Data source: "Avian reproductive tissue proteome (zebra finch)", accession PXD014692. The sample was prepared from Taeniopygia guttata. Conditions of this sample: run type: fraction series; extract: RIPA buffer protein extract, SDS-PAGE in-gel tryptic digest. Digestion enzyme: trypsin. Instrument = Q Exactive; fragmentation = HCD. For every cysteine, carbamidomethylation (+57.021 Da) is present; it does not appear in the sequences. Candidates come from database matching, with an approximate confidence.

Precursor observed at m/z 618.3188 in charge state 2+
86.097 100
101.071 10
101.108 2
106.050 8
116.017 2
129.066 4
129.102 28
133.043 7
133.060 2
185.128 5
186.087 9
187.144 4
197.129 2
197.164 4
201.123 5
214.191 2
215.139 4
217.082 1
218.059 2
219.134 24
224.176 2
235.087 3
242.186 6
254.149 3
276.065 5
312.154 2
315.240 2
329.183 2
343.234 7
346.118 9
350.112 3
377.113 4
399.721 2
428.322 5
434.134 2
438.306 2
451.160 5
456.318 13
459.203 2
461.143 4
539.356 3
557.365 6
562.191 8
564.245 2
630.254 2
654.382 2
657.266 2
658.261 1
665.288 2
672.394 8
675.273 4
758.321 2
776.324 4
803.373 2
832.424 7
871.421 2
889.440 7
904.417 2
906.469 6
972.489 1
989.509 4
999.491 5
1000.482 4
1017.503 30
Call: KITITDCGQLS
ID confidence: 0.99
Precursor mass error: +0.2 ppm | Intensity explained: 76% | Bond coverage: 9 of 10 | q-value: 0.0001 | Precursor neutral mass: 1234.623 Da | Order not shown by the fragments: K1-I2
Annotated peaks: 86.097 L/I immonium | 101.071 Q immonium | 101.108 a1 | 106.050 y1 | 133.043 C(cam) immonium | 186.087 internal GQ | 187.144 internal IT-CO | 197.129 internal IT-H2O | 201.123 y2-H2O | 214.191 a2 | 215.139 internal IT | 217.082 internal TD | 218.059 internal CG | 219.134 y2 | 224.176 b2-H2O | 242.186 b2 | 276.065 internal DC | 315.240 a3 | 329.183 y3-H2O | 343.234 b3 | 346.118 internal CGQ | 377.113 internal TDC | 428.322 a4 | 434.134 internal TDCG | 438.306 b4-H2O | 456.318 b4 | 459.203 internal CGQL | 461.143 internal DCGQ | 539.356 b5-H2O | 557.365 b5 | 564.245 y5 | 654.382 b6-H2O | 672.394 b6 | 832.424 b7 | 889.440 b8 | 989.509 a9 | 999.491 b9-H2O | 1000.482 b9-NH3 | 1017.503 b9